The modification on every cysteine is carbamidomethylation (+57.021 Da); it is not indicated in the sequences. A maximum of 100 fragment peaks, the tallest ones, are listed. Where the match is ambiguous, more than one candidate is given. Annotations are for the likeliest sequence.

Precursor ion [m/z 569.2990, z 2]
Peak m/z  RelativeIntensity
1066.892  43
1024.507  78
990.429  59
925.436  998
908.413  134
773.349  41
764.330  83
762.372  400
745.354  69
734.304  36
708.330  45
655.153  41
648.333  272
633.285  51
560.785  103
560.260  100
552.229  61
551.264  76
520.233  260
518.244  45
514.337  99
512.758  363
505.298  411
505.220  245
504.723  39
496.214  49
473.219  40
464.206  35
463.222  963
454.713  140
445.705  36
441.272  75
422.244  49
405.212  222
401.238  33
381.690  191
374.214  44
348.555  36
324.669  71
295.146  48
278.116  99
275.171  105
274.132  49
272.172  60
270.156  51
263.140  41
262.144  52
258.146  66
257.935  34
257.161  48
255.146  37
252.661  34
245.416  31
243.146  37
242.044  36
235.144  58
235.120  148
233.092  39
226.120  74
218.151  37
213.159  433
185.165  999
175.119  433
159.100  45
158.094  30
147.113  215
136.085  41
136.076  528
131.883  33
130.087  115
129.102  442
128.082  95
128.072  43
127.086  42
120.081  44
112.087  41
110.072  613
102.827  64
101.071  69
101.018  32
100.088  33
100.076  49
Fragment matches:
175.119,y1 +R
405.212,y3 +TE
520.233,y4 +D
648.333,y5 +K
324.669,y5^2+
762.372,y6 +N
381.690,y6^2+
925.436,y7 +Y
463.222,y7^2+
1024.507,y8 +V
512.758,y8^2+
213.159,b2 +LV
158.094,y1-NH3
745.354,y6-NH3
908.413,y7-NH3
454.713,y7-NH3^2+
185.165,a2
560.785,p-NH3^2+
235.144,internal VY-CO
243.146,internal NK
263.140,internal VY
278.116,internal YN
112.087,imm(R-NH3)
136.076,imm(Y)
Plausible peptides: {"LVYNKDTER": 0.99}
Calculated mass: 1136.5826 Da; Precursor error: +0.8 ppm; Share of listed intensity explained: 59%; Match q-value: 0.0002; Species: Marchantia polymorpha; Order not shown by the fragments: T7-E8

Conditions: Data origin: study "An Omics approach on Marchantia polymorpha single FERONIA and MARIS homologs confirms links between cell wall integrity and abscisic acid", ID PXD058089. Sample organism: Marchantia polymorpha. The sample: run type: fraction series; material: thallus with rhizoids; pooled conditions: Tak-1, Tak-2, Mpfer-1, Mpmri-1; extract: strong cation exchange fractionation; fraction: SCX fraction 8. The proteins were cleaved with trypsin. Tandem mass spectra were obtained on Q Exactive Plus by means of HCD fragmentation.